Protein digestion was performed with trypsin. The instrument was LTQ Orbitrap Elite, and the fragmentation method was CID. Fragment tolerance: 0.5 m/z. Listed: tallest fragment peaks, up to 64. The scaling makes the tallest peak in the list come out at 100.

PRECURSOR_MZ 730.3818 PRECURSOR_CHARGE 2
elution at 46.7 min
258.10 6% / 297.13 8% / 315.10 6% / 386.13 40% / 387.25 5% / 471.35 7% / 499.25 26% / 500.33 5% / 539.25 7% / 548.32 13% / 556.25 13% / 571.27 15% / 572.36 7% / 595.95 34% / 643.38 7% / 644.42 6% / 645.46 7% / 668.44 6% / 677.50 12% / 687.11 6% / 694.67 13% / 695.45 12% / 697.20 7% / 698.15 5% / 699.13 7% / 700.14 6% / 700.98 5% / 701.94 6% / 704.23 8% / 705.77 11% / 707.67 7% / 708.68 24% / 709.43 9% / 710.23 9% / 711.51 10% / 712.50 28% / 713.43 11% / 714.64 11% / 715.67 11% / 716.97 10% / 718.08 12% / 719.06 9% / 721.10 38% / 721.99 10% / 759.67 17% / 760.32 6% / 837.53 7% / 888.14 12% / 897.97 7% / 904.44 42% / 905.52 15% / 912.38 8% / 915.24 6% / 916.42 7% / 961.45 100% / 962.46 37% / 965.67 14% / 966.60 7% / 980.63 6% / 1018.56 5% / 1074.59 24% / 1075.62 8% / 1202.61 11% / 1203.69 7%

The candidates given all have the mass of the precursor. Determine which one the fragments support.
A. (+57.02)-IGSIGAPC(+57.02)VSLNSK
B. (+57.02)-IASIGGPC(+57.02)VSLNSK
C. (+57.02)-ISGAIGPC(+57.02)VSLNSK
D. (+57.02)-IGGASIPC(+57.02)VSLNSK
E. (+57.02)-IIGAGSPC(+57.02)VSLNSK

Candidate C, (+57.02)-ISGAIGPC(+57.02)VSLNSK. How many b and y ions match? 6 for A, 8 for B, 12 for C, 5 for D and 5 for E.

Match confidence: 0.85
Fragment annotation: 961.45 y9+, 904.44 y8+, 386.13 b4+, 721.10 parent-H2O++, 962.46 y9+ isotope, 499.25 b5+, 1074.59 y10+, 905.52 y8+ isotope, 556.25 b6+, 548.32 y5+, 1202.61 y12+, 1075.62 y10+ isotope, 912.38 b9+, 297.13 b3-H2O+, 539.25 b6-NH3+, 645.46 y13++, 471.35 a5+, 1203.69 y12+ isotope, 315.10 b3+, 258.10 b2+, 500.33 b5+ isotope, 387.25 b4+ isotope